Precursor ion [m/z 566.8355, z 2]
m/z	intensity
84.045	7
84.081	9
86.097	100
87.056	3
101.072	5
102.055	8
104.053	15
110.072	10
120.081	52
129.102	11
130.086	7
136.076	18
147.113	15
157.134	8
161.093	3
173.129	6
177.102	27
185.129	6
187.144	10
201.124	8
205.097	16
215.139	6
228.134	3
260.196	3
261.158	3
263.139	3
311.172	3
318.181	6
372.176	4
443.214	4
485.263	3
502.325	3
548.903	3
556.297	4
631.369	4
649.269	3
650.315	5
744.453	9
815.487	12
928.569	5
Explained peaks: 86.097 -> imm L/I; 120.081 -> imm F; 177.102 -> a2; 205.097 -> b2; 147.113 -> y1; 815.487 -> y7; 129.102 -> y1-H2O; 84.081 -> imm K-NH3; 744.453 -> y6; 102.055 -> imm E; 157.134 -> LA-CO internal; 84.045 -> imm E-H2O; 130.086 -> y1-NH3; 318.181 -> b3; 185.129 -> LA internal; 928.569 -> y8; 631.369 -> y5; 443.214 -> ALEE internal; 372.176 -> LEE internal; 260.196 -> y2; 261.158 -> FL internal; 485.263 -> LEEL internal; 502.325 -> y4
ID: GFLALEELLK
ID confidence: 99%
Mods: none | Elemental formula: C54H89N11O15 | Error: +2.2 ppm | Matched intensity: 75% | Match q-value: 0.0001 | Precursor neutral mass: 1131.656 Da | Residues the ladder does not order: G1-F2, E7-L8

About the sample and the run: Cleavage enzyme: trypsin. Peptides were fragmented with HCD.